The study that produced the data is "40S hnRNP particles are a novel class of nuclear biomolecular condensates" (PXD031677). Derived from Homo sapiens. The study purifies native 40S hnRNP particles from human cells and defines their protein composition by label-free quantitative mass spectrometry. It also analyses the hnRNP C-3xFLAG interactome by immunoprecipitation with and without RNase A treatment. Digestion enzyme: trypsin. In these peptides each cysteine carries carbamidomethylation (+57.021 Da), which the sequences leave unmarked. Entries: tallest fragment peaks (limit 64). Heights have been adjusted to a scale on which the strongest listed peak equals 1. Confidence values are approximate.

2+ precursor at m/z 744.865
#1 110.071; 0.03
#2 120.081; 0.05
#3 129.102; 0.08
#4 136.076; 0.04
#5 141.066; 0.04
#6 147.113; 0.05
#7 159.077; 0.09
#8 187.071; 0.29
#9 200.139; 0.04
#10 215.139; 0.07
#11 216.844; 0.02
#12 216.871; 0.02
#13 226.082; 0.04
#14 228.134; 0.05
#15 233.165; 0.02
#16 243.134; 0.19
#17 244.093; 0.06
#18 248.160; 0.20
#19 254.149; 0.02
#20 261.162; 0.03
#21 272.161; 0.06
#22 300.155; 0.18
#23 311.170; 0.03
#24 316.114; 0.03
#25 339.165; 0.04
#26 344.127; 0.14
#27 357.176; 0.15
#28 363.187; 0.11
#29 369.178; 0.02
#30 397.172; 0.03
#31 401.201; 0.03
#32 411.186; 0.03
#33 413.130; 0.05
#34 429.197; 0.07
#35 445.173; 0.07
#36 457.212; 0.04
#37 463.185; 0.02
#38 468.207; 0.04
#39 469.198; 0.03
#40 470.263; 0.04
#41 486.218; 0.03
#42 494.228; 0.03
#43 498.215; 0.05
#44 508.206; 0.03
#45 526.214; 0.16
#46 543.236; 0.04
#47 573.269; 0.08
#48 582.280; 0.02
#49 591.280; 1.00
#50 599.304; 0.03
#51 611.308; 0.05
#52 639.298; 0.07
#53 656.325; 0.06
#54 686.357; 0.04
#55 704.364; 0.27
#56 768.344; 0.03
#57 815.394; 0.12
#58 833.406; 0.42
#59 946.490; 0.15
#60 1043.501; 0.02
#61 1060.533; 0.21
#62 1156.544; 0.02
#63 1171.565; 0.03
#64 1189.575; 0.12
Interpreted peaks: 129.102 y(1)-H2O, 147.113 y(1), 159.077 a(2), 187.071 b(2), 200.139 internal-NI-CO, 215.139 internal-EI-CO, 226.082 internal-EN-H2O, 228.134 internal-NI, 243.134 internal-EI, 244.093 internal-EN, 248.160 y(2), 272.161 a(3), 300.155 b(3), 339.165 internal-IEN-H2O, 344.127 internal-PMD, 357.176 internal-IEN, 363.187 y(3), 401.201 a(4), 411.186 b(4)-H2O, 429.197 b(4), 445.173 internal-PMDT, 457.212 internal-LPMD, 470.263 internal-IENI, 486.218 internal-EIEN, 494.228 y(4), 526.214 b(5)-NH3, 543.236 b(5), 573.269 y(5)-H2O, 591.280 y(5), 639.298 b(6)-NH3, 656.325 b(6), 686.357 y(6)-H2O, 704.364 y(6), 768.344 b(7)-NH3, 815.394 y(7)-H2O, 833.406 y(7), 946.490 y(8), 1043.501 y(9)-NH3, 1060.533 y(9), 1171.565 y(10)-H2O, 1189.575 y(10)
Peptide matches:
1. GEIENIELPMDTK | confident, 99%
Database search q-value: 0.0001
Protein: Heterogeneous nuclear ribonucleoprotein D-like (HNRNPDL, O14979)
Protein's organism: Homo sapiens
Specificity: one end was not made by the enzyme
Stretches of unproven order: G1-E2